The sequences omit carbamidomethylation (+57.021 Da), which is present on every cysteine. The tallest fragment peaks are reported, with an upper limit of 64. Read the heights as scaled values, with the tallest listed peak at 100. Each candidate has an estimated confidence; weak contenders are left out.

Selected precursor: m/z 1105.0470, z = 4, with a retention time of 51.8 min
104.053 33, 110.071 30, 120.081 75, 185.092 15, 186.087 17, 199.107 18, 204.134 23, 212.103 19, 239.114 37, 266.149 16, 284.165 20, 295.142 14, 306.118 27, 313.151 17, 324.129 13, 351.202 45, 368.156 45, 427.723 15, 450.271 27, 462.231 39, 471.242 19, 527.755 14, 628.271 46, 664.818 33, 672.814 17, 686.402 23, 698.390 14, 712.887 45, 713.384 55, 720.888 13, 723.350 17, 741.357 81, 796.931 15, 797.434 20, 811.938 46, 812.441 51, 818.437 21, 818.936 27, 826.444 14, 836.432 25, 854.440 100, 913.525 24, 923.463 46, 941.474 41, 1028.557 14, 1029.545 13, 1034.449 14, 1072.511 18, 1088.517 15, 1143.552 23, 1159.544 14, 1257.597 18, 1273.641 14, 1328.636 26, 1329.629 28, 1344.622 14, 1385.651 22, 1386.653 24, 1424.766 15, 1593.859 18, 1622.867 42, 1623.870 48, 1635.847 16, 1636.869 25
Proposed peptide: HTEPYLLSM[+15.9949]ANAGPNTN[+0.9840]GSQFFVTTVPTPWLDGK[+42.0106]HVVFGK - likely; HTEPYLLSM[+15.9949]ANAGPN[+0.9840]TNGSQFFVTTVPTPWLDGK[+42.0106]HVVFGK - unlikely
What each peak is under the best match:
104.053 33 [immonium M], 110.071 30 [immonium H], 120.081 75 [immonium F], 185.092 15 [?], 186.087 17 [AN internal], 199.107 18 [PT internal], 204.134 23 [y2], 212.103 19 [PN internal], 239.114 37 [b2], 266.149 16 [?], 284.165 20 [?], 295.142 14 [FF internal], 306.118 27 [?], 313.151 17 [PNT internal], 324.129 13 [?], 351.202 45 [y3], 368.156 45 [b3], 427.723 15 [b7(2+)], 450.271 27 [y4], 462.231 39 [b8-H2O(2+)], 471.242 19 [b8(2+)], 527.755 14 [?], 628.271 46 [b5], 664.818 33 [?], 672.814 17 [b12(2+)], 686.402 23 [y6], 698.390 14 [?], 712.887 45 [y12(2+)], 713.384 55 [y12(2+) isotope], 720.888 13 [?], 723.350 17 [b6-H2O], 741.357 81 [b6], 796.931 15 [?], 797.434 20 [?], 811.938 46 [y14(2+)], 812.441 51 [y14(2+) isotope], 818.437 21 [?], 818.936 27 [?], 826.444 14 [a7], 836.432 25 [b7-H2O], 854.440 100 [b7], 913.525 24 [y8], 923.463 46 [b8-H2O], 941.474 41 [b8], 1028.557 14 [y9], 1029.545 13 [?], 1034.449 14 [?], 1072.511 18 [?], 1088.517 15 [?], 1143.552 23 [?], 1159.544 14 [b10], 1257.597 18 [?], 1273.641 14 [?], 1328.636 26 [?], 1329.629 28 [?], 1344.622 14 [b12], 1385.651 22 [?], 1386.653 24 [?], 1424.766 15 [y12], 1593.859 18 [?], 1622.867 42 [y14], 1623.870 48 [y14 isotope], 1635.847 16 [?], 1636.869 25 [?]

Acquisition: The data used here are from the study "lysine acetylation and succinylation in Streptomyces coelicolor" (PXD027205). The sample analysed here came from Streptomyces coelicolor. The study maps lysine acetylation and succinylation in Streptomyces coelicolor and tests how deleting the sirtuin-type deacylases CobB1 and CobB2 changes them. Wild type was profiled for the acetylome, and wild type, ∆SccobB1 and ∆SccobB2 were quantified in three biological replicates after antibody enrichment of acetylated or succinylated peptides. The sample: strain: M145; material: mycelium cells; medium: TSB with 50 mM glucose; time: log phase, 2 days. Protein cleavage by trypsin. Run on Q Exactive HF-X, fragmented with HCD.